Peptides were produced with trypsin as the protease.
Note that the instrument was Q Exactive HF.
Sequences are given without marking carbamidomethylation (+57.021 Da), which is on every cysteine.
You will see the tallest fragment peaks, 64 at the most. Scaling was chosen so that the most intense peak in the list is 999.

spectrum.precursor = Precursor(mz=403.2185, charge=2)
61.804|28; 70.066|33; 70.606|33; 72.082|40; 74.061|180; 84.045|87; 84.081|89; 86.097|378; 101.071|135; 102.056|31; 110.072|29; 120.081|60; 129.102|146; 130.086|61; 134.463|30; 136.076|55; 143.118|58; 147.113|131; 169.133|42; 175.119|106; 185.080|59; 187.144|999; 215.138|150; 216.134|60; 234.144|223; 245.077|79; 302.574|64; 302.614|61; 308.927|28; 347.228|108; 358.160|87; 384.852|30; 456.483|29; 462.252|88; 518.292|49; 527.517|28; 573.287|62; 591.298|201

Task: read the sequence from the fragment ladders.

Neutral precursor mass: 804.422 Da, from m/z 403.2185 at charge 2+.

The y ladder begins at 19.018 (water plus a proton) and is read from the C-terminus:
y1 147.113: +128.095 = K
y2 234.144: +87.031 = S
y3 347.228: +113.084 = L/I
y4 462.252: +115.024 = D
y5 591.298: +129.046 = E
Mass difference, last y ion to MH+: 214.13 = a gap that fits L/I + T (order open)

Putting the steps together: [gap 214.13]EDLSK. This is not a full sequence. Read L as L or I.

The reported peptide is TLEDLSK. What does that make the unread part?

214.13: TL, 214.132 by calculation
Total: 804.423 Da calculated, 804.422 Da from the precursor.

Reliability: almost certain, 99%
Explained peaks: 74.06 a1, 84.05 imm. E-H2O, 84.08 imm. K-NH3, 86.10 imm. L/I, 102.06 imm. E, 129.10 y1-H2O, 130.09 y1-NH3, 147.11 y1, 187.14 a2, 215.14 b2, 216.13 y2-H2O, 234.14 y2, 245.08 int(ED), 347.23 y3, 358.16 int(LED), 462.25 y4, 573.29 y5-H2O, 591.30 y5